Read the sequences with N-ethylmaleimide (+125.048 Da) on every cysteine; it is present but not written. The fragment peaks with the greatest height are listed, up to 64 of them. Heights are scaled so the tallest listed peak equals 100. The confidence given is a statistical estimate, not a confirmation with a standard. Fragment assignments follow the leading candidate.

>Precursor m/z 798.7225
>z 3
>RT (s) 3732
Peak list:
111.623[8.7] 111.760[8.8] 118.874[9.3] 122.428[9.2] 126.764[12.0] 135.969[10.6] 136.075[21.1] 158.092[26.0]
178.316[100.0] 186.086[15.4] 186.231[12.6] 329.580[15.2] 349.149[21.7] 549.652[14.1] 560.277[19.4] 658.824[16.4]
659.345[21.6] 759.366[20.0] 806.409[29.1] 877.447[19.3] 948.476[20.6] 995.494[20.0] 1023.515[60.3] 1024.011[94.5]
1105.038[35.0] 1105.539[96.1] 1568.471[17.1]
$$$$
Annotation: 1024.011: y21 2+ isotope, 1023.515: y21 2+, 1105.038: y22 2+, 806.409: y7, 158.092: a2, 349.149: b3, 659.345: y6, 136.075: immonium Y, 948.476: y9, 759.366: b16 2+, 560.277: y5, 877.447: y8, 186.086: b2
Best hit: NAYGGALRPGEGTAMAAFVAEGQR
Match probability: 0.90
Modified residues: none
Calculated mass: 2393.1546 Da
Mass error: -3.7 ppm
Neutral mass: 2393.146 Da
Order not fixed by the main ion series: N1-A2, G4-M15, A20-R24

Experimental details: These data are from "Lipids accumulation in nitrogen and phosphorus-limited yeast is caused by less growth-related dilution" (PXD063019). Organisms in this study: Yarrowia lipolytica and Rhodotorula toruloides. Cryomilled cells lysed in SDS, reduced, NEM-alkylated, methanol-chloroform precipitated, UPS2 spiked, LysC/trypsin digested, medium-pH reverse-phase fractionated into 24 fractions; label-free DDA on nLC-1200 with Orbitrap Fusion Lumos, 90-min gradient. Sample details: strain: IFO0880; material: cells; method: label-free data-dependent acquisition, Orbitrap Fusion Lumos. Digest: trypsin. Fragmentation was done with HCD.